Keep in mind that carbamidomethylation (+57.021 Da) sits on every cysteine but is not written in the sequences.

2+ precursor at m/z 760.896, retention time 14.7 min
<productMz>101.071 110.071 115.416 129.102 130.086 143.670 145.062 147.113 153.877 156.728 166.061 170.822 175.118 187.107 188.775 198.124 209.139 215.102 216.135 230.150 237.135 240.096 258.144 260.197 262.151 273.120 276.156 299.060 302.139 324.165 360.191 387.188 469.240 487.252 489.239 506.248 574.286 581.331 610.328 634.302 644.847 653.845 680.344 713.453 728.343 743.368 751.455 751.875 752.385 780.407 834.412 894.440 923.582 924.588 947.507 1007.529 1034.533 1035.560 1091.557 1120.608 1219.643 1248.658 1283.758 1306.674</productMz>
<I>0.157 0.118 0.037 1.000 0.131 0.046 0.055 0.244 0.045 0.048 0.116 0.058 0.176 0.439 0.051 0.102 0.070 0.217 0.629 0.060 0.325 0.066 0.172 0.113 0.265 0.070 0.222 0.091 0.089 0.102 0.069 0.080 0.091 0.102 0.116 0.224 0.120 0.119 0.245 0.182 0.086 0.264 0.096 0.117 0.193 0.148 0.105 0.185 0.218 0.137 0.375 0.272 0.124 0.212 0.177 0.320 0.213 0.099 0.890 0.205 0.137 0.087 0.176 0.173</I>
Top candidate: DVSKGSISIQTEEK - 0.99
Modified residues: none
Calculated mass: 1519.7730 Da
Matched intensity: 62%
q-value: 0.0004
Order not fixed by the main ion series: D1-V2, S8-I9, T11-E12
Interpreted peaks: 101.071 (immonium Q), 129.102 (y1-H2O), 130.086 (y1-NH3), 145.062 (internal GS), 147.113 (y1), 187.107 (a2), 198.124 (internal SK-H2O), 215.102 (b2), 216.135 (internal SK), 258.144 (y2-H2O), 276.156 (y2), 302.139 (b3), 387.188 (y3-H2O), 469.240 (b5-H2O), 487.252 (b5), 506.248 (y4), 574.286 (b6), 610.328 (y11²⁺), 634.302 (y5), 644.847 (y12-H2O²⁺), 653.845 (y12²⁺), 751.875 (parent-H2O²⁺), 752.385 (parent-NH3²⁺), 834.412 (y7), 947.507 (y8), 1034.533 (y9), 1091.557 (y10), 1219.643 (y11), 1306.674 (y12)

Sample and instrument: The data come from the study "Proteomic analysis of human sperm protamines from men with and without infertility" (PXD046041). Organism: Homo sapiens. Sample conditions: material: sperm; extract: acid-extracted protamines, gel bands of protamine 1 and 2. The enzyme used for digestion was trypsin. The mass spectrometer used for acquisition was Orbitrap Fusion Lumos.